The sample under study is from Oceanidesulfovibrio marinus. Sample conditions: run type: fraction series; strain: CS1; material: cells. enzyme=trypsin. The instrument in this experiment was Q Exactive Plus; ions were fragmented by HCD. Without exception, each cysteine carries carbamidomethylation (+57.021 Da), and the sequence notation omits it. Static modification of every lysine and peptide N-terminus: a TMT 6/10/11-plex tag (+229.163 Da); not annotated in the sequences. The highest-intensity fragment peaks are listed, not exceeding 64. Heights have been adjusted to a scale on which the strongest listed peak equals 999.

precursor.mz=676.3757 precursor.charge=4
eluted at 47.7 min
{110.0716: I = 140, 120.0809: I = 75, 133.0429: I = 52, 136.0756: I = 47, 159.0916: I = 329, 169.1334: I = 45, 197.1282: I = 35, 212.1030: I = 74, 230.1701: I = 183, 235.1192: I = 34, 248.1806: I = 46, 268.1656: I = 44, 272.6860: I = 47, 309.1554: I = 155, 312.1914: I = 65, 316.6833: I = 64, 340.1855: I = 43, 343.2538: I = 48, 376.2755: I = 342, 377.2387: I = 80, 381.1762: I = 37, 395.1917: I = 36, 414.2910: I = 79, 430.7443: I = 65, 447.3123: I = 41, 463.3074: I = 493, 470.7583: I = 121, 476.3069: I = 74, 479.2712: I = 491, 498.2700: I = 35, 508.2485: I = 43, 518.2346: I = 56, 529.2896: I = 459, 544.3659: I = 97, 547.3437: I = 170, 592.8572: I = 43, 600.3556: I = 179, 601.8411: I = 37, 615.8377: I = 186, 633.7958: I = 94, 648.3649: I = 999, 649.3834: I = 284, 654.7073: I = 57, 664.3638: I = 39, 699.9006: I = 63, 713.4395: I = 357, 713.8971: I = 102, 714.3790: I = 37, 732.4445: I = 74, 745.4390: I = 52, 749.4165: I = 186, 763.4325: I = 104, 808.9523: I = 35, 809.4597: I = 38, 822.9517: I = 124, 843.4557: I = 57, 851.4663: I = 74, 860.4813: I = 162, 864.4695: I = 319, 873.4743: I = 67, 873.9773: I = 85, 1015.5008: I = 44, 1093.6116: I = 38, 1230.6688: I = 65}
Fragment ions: y1 +K at 376.2755 | y2 +S at 463.3074 | y3 +W at 649.3834 | y4 +N at 763.4325 | y5 +P at 860.4813 | y5^2 at 430.7443 | y6^2 +P at 479.2712 | b1 +L at 343.2538 | b2 +A at 414.2910 | b4 +DA at 600.3556 | b5 +L at 713.4395 | b9 at 1093.6116 | b10 +H at 1230.6688 | b10^2 at 615.8377 | b11^2 +P at 664.3638 | b12^2 +V at 713.8971 | b13^2 +A at 749.4165 | b14^2 +F at 822.9517 | b15^2 +T at 873.4743 | y3-17^2 at 316.6833 | y5-17 at 843.4557 | y6-17^2 at 470.7583 | b15-18^2 at 864.4695 | PV-28 internal at 169.1334 | PV internal at 197.1282 | PN internal at 212.1030 | HP internal at 235.1192 | PVA internal at 268.1656 | PPN internal at 309.1554 | PPGE internal at 381.1762 | PPGEH internal at 518.2346 | imm H at 110.0716 | imm F at 120.0809 | imm W at 159.0916 | cleaved tag at 230.1701 | b15^2 13C at 873.9773
Ranked matches:
- LADALPPGEHPVAFTPPNWSK: 0.99
Mods: only the fixed ones; Chemical formula: C121[13C]8H194N28[15N]2O33; Mass error: +3.8 ppm; Bonds covered: 16 of 20; Precursor neutral mass: 2701.474 Da